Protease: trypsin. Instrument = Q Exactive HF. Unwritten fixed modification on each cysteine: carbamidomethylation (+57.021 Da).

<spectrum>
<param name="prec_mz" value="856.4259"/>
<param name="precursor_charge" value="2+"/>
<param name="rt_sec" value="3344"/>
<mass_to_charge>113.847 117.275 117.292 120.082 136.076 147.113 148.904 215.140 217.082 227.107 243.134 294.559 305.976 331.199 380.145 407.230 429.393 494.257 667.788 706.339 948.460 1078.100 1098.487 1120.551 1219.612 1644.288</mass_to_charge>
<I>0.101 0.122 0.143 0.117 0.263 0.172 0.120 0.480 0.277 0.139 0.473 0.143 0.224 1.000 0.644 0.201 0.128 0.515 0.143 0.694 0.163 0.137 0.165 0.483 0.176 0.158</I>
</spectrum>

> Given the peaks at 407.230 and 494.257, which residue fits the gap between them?
The gap is 87.027, which matches serine (S), residue mass 87.032.

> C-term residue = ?
The residue is lysine (K).

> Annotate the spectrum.
147.113 -> y1, 407.230 -> y3, 494.257 -> y4, 706.339 -> y6, 948.460 -> y8, 1120.551 -> y10, 1219.612 -> y11, 217.082 -> b2, 380.145 -> b3, 215.140 -> int(LE-CO), 243.134 -> int(LE), 136.076 -> imm Y

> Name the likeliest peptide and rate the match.
SEYLVTALEPDSPYK (confident)